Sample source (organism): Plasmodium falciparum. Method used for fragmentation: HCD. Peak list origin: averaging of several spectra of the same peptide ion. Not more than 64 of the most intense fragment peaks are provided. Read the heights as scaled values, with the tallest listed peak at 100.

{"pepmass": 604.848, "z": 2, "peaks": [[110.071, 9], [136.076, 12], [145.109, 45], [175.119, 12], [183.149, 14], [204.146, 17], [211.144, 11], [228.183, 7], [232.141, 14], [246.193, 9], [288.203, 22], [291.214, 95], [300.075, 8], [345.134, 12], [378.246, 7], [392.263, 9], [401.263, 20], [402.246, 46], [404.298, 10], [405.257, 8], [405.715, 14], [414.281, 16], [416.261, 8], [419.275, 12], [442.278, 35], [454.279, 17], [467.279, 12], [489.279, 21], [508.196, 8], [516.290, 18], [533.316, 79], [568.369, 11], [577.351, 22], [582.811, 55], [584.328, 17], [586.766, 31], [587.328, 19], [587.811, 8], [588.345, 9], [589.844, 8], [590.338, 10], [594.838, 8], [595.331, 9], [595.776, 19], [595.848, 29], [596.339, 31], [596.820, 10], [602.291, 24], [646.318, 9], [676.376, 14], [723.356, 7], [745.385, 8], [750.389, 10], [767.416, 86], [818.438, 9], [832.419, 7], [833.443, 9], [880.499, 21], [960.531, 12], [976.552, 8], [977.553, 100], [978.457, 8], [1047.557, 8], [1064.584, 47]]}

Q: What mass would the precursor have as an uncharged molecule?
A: A neutral mass of 1207.681 Da follows from (m/z − 1.00728) × 2.

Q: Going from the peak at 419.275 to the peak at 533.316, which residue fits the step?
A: Peak-to-peak difference 114.041; matches asparagine (N), residue mass 114.043.

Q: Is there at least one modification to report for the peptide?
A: Yes, the following: an iTRAQ 4-plex tag on the N-terminus and an iTRAQ 4-plex tag on K8.

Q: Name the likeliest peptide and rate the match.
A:
- [+144.1021]-SPLYANQK[+144.1021] [almost certain, 99%]

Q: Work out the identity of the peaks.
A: y(7) at 977.553; y(1) at 291.214; y(5) at 767.416; y(3) at 533.316; y(2)-17 at 402.246; cleaved tag at 145.109; b(3) at 442.278; p-17^2 at 596.339; y(6) at 880.499; y(7)^2 at 489.279; y(2)-18 at 401.263; b(4)-18 at 587.328; y(3)-17 at 516.290; a(1) at 204.146; a(3) at 414.281; b(5) at 676.376; PL-28 internal at 183.149; b(1) at 232.141; y(2) at 419.275; y(7)-17 at 960.531; immonium Y at 136.076; PL internal at 211.144; y(5)-17 at 750.389

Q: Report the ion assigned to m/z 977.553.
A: Ion: y(7). m/z: 977.553. Corresponds to the last 7 residues (PLYANQK), charge 1+.

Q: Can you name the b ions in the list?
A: b1, b3 and b5.

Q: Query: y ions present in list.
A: y1, y2, y3, y5, y6 and y7.